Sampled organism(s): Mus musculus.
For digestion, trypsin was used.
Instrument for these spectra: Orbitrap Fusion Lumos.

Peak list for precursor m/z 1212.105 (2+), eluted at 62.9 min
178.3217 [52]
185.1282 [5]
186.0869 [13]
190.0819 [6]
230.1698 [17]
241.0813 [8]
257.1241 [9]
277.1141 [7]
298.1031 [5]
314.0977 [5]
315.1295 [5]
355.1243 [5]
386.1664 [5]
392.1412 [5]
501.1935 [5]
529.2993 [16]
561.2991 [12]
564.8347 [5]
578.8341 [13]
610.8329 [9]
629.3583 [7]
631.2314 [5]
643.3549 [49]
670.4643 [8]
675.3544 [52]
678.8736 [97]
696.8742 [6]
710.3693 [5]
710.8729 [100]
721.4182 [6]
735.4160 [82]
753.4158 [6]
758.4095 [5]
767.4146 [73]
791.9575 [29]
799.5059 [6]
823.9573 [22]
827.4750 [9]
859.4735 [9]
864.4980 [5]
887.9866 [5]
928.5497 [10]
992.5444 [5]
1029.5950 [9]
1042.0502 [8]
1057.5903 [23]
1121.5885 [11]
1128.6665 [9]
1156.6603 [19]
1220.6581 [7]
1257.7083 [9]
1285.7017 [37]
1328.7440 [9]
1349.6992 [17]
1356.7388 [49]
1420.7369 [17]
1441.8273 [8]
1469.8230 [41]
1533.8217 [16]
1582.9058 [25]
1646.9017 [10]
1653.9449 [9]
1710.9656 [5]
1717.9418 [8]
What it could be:
* [TMT6plex]-M[Oxidation]K[TMT6plex]EEEVEALLAGQEDSNG (0.99)
Modifications: a TMT 6/10/11-plex tag on the N-terminus, oxidation on M1 and a TMT 6/10/11-plex tag on K2
Share of listed intensity explained: 41%
Backbone bonds with an ion: 12 of 17
Observed mass: 2422.195 Da
Peptide ends: one end was not made by the enzyme
Order taken from the database: M1-E4, Q13-E14, N17-G18
Assigned peaks: b9²⁺ (767.4146); b8-CH4SO (1356.7388); b9-CH4SO (1469.8230); b7-CH4SO (1285.7017); b10-CH4SO (1582.9058); b5-CH4SO (1057.5903); b10²⁺ (823.9573); b6-CH4SO (1156.6603); b8 (1420.7369); intact tag (230.1698); b7 (1349.6992); b9 (1533.8217); b5 (1121.5885); b4-CH4SO (928.5497); b10 (1646.9017); b11-CH4SO (1653.9449); b11²⁺ (859.4735); b11 (1717.9418); b2-CH4SO (670.4643); b6 (1220.6581); y3 (277.1141); y2 (190.0819); b3-CH4SO (799.5059); b4 (992.5444); b12-CH4SO (1710.9656); y4 (392.1412); y6-H2O (631.2314); b12²⁺ (887.9866); b9-H2O²⁺ (758.4095)